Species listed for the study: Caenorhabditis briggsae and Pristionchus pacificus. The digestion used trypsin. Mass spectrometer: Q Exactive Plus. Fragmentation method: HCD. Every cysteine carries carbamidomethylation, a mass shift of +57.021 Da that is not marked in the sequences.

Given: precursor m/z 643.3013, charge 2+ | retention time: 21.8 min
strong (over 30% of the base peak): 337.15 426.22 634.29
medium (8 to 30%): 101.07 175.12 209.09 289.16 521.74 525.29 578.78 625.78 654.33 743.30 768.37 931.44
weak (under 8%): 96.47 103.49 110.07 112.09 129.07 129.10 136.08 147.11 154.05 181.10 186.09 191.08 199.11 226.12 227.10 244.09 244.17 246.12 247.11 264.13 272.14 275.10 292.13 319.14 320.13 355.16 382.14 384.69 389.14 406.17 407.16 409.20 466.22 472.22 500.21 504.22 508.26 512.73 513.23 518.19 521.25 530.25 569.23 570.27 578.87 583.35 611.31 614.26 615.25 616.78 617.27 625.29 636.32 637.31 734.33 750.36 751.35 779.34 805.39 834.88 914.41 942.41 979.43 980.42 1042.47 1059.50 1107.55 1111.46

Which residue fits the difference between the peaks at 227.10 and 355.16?
The match is glutamine (Q): gap 128.06, residue mass 128.06.

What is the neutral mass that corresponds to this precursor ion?
1284.588 Da, obtained as 2 × (m/z − 1.00728).

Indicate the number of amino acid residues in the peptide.
It has 10 residues.

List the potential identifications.
EPQYNEVHNR (99%)

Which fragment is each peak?
Imm-Q = 101.07 | Imm-H = 110.07 | Imm-R-NH3 = 112.09 | Imm-Y = 136.08 | y1 = 175.12 | a2 = 199.11 | b2-H2O = 209.09 | int. PQ = 226.12 | b2 = 227.10 | int. NE = 244.09 | int. QY-CO = 264.13 | y2-NH3 = 272.14 | y2 = 289.16 | int. QY = 292.13 | b3-H2O = 337.15 | b3 = 355.16 | y6(2+) = 384.69 | int. QYN = 406.17 | y3-NH3 = 409.20 | y3 = 426.22 | y7(2+) = 466.22 | b4-H2O = 500.21 | y4-NH3 = 508.26 | y8-H2O(2+) = 521.25 | y8-NH3(2+) = 521.74 | y4 = 525.29 | y8(2+) = 530.25 | y9-NH3(2+) = 570.27 | y9(2+) = 578.78 | b5-H2O = 614.26 | parent-H2O(2+) = 634.29 | y5-H2O = 636.32 | y5-NH3 = 637.31 | y5 = 654.33 | b6-H2O = 743.30 | y6-H2O = 750.36 | y6-NH3 = 751.35 | y6 = 768.37 | y7-NH3 = 914.41 | y7 = 931.44 | b8-H2O = 979.43 | b8-NH3 = 980.42 | y8-NH3 = 1042.47 | y8 = 1059.50